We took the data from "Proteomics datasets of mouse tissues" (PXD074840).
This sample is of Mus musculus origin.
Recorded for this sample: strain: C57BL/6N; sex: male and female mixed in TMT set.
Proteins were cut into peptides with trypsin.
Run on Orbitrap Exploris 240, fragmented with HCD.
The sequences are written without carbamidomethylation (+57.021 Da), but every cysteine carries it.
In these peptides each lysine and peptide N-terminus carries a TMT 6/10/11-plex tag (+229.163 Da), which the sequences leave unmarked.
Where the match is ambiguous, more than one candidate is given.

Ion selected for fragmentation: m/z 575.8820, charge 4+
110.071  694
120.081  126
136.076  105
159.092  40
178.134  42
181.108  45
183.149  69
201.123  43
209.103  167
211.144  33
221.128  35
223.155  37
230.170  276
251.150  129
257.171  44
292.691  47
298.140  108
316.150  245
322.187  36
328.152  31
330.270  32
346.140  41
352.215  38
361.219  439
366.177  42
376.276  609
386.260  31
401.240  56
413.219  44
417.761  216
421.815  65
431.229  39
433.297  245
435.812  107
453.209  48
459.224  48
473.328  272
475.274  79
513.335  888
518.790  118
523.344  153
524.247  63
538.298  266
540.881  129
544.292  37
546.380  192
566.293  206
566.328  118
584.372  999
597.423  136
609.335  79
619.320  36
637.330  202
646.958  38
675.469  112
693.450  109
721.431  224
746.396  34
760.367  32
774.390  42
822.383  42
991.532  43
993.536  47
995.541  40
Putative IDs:
1. LKGIPILVGLLDHPK (prob. 99%)
Modifications: only the fixed ones
Error: +1.1 ppm
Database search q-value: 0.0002
Measured neutral mass: 2299.499 Da
Peaks accounted for:
110.071  694 H immonium
120.081  126 n/a
136.076  105 n/a
159.092  40 n/a
178.134  42 n/a
181.108  45 n/a
183.149  69 n/a
201.123  43 n/a
209.103  167 n/a
211.144  33 n/a
221.128  35 n/a
223.155  37 n/a
230.170  276 cleaved tag
251.150  129 n/a
257.171  44 n/a
292.691  47 n/a
298.140  108 n/a
316.150  245 n/a
322.187  36 n/a
328.152  31 n/a
330.270  32 n/a
346.140  41 n/a
352.215  38 n/a
361.219  439 n/a
366.177  42 internal LDH
376.276  609 y1
386.260  31 n/a
401.240  56 n/a
413.219  44 n/a
417.761  216 n/a
421.815  65 n/a
431.229  39 n/a
433.297  245 n/a
435.812  107 b4 2+
453.209  48 n/a
459.224  48 n/a
473.328  272 y2
475.274  79 n/a
513.335  888 n/a
518.790  118 n/a
523.344  153 n/a
524.247  63 n/a
538.298  266 n/a
540.881  129 b6 2+
544.292  37 n/a
546.380  192 n/a
566.293  206 n/a
566.328  118 n/a
584.372  999 n/a
597.423  136 b7 2+
609.335  79 n/a
619.320  36 n/a
637.330  202 n/a
646.958  38 b8 2+
675.469  112 b9 2+
693.450  109 n/a
721.431  224 n/a
746.396  34 n/a
760.367  32 n/a
774.390  42 n/a
822.383  42 n/a
991.532  43 n/a
993.536  47 n/a
995.541  40 n/a